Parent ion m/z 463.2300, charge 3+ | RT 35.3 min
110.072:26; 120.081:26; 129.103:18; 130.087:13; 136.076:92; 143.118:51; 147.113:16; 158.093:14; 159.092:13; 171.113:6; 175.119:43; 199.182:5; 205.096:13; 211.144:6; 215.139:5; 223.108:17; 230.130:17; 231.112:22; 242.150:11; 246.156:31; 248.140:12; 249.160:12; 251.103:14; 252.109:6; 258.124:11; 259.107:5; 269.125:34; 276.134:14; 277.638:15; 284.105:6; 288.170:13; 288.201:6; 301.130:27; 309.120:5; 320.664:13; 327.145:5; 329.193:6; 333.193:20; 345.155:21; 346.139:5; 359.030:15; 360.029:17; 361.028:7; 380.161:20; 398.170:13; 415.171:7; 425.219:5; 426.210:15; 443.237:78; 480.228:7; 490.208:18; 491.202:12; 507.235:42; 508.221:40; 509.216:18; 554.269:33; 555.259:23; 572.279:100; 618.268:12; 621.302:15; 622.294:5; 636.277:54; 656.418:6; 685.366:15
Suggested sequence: QFSYLIENM[+15.9949]AR, 0.90
Modifications: oxidation on M9 | Chemical formula: C61H94N16O19S | Precursor error: +5.7 ppm | Explained intensity: 54% | Cleavages seen: 5 of 10 | From protein: Small ribosomal subunit protein uS2m (MRPS2, Q9Y399) | Location: 150-160 | Species: Homo sapiens | Order not shown by the fragments: Q1-F2, S3-I6, N8-M9
Labelled peaks:
imm(F): 120.081
imm(Y): 136.076
y1-NH3+: 158.093
y1+: 175.119
y2+: 246.156
a2+: 248.140
b2-H2O+: 258.124
b2-NH3+: 259.107
b2+: 276.134
y3-CH4SO+: 329.193
b3-H2O+: 345.155
b3-NH3+: 346.139
internal FSY-H2O: 380.161
internal FSY: 398.170
y4-CH4SO+: 443.237
y4-NH3+: 490.208
y4+: 507.235
b4-H2O+: 508.221
y5-CH4SO+: 572.279
y5-H2O+: 618.268
b5-H2O+: 621.302
b5-NH3+: 622.294
y5+: 636.277
y6-CH4SO+: 685.366

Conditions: Source organism: Homo sapiens. Proteins were digested with trypsin. Method used for fragmentation: HCD.